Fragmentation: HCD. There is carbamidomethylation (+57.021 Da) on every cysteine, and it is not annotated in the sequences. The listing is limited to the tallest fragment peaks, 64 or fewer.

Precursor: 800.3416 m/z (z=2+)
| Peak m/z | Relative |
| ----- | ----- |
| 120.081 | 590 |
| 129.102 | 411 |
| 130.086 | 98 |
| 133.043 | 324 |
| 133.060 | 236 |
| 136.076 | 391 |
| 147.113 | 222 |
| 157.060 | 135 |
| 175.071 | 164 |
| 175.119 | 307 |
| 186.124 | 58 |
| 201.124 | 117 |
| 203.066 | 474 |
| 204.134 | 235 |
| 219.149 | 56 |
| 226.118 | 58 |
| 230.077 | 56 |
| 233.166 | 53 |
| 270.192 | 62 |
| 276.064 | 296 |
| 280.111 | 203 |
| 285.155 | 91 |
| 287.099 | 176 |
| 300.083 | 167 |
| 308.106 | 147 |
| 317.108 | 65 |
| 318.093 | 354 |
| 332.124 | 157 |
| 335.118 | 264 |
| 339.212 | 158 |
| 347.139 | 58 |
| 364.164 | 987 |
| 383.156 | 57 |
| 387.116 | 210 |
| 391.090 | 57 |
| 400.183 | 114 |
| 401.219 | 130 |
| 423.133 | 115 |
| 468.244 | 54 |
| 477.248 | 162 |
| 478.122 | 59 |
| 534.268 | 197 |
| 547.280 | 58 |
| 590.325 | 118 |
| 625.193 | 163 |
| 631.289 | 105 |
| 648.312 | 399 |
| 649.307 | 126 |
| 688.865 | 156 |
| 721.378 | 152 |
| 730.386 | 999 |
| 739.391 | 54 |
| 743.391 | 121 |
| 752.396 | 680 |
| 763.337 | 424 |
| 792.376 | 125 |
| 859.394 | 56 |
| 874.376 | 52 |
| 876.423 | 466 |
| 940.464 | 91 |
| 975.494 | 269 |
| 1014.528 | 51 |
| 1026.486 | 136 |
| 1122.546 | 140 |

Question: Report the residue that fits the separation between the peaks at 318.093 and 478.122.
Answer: Observed difference: 160.029. Matching residue: cysteine (C) with carbamidomethylation. Residue mass: 160.031.

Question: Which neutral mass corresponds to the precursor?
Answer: 1598.669 Da. Working: subtract the proton mass 1.00728 from the m/z, then multiply by 2.

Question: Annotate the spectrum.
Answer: 147.113: y1 +K, 204.134: y2 +G, 364.164: y3 +C, 477.248: y4 +L, 534.268: y5 +G, 648.312: y6 +N, 763.337: y7 +D, 876.423: y8 +L, 975.494: y9 +V, 203.066: b2 +SD, 318.093: b3 +D, 478.122: b4 +C, 625.193: b5 +F, 129.102: y1-H2O, 130.086: y1-NH3, 186.124: y2-H2O, 347.139: y3-NH3, 631.289: y6-NH3, 859.394: y8-NH3, 300.083: b3-H2O, 175.071: a2, 230.077: int DN, 276.064: int DC, 280.111: int CF-CO, 285.155: int NGL, 287.099: int DNG, 308.106: int CF, 391.090: int DDC, 400.183: int LDNG, 423.133: int DCF, 120.081: F immonium, 133.043: C(cam) immonium

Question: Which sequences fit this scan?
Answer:
1. SDDCFVLDNGLCGK (prob. 99%)

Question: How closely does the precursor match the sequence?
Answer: The expected m/z is 800.3425, making the error -1.2 ppm.

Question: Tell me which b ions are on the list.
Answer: b2, b3, b4 and b5.